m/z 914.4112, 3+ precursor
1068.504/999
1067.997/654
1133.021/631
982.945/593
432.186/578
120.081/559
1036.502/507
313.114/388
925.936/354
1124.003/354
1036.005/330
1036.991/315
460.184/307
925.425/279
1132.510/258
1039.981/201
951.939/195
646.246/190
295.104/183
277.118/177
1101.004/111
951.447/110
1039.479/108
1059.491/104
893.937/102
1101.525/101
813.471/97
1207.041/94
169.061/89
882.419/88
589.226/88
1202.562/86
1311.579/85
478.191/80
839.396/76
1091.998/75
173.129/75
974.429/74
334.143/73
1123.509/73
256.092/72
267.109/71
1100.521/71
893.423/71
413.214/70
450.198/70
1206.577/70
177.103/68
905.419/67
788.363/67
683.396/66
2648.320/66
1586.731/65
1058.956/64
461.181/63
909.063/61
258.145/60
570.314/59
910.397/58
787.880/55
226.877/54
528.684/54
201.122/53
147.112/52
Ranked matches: {"EGSGFEGLDSSTASSM[Oxidation]ELEELRHEK": "good"}
Molecular formula: C112H177N31O47S; Theoretical neutral mass: 2740.2134 Da; Precursor mass error: -0.6 ppm; Backbone bonds with an ion: 8 of 24; Protein's organism: Homo sapiens; Neutral mass: 2740.212 Da
Marked peaks:
1068.504/999 (y19++ 13C)
1067.997/654 (y19++)
1133.021/631 (y20++ 13C)
982.945/593 (y17++)
432.186/578 (none)
120.081/559 (immonium F)
1036.502/507 (none)
313.114/388 (b4-H2O+)
925.936/354 (none)
1124.003/354 (y20-NH3++)
1036.005/330 (none)
1036.991/315 (none)
460.184/307 (b5-H2O+)
925.425/279 (y16++)
1132.510/258 (y20++)
1039.981/201 (y18++ 13C)
951.939/195 (none)
646.246/190 (b7-H2O+)
295.104/183 (none)
277.118/177 (none)
1101.004/111 (none)
951.447/110 (none)
1039.479/108 (y18++)
1059.491/104 (y19-NH3++)
893.937/102 (none)
1101.525/101 (none)
813.471/97 (none)
1207.041/94 (none)
169.061/89 (b2-H2O+)
882.419/88 (none)
589.226/88 (b6-H2O+)
1202.562/86 (none)
1311.579/85 (none)
478.191/80 (b5+)
839.396/76 (none)
1091.998/75 (none)
173.129/75 (none)
974.429/74 (y17-NH3++)
334.143/73 (none)
1123.509/73 (y20-H2O++)
256.092/72 (b3-H2O+)
267.109/71 (none)
1100.521/71 (y20-CH4SO++)
893.423/71 (none)
413.214/70 (y3+)
450.198/70 (a5+)
1206.577/70 (none)
177.103/68 (none)
905.419/67 (none)
788.363/67 (none)
683.396/66 (none)
2648.320/66 (none)
1586.731/65 (none)
1058.956/64 (none)
461.181/63 (none)
909.063/61 (none)
258.145/60 (y2-H2O+)
570.314/59 (none)
910.397/58 (none)
787.880/55 (y13++)
226.877/54 (none)
528.684/54 (none)
201.122/53 (none)
147.112/52 (y1+)

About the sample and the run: Organism of origin: Homo sapiens. Recorded for this sample: method: Q Exactive, LC-MS/MS. The protein sample was treated with trypsin for digestion. Fragmented by HCD.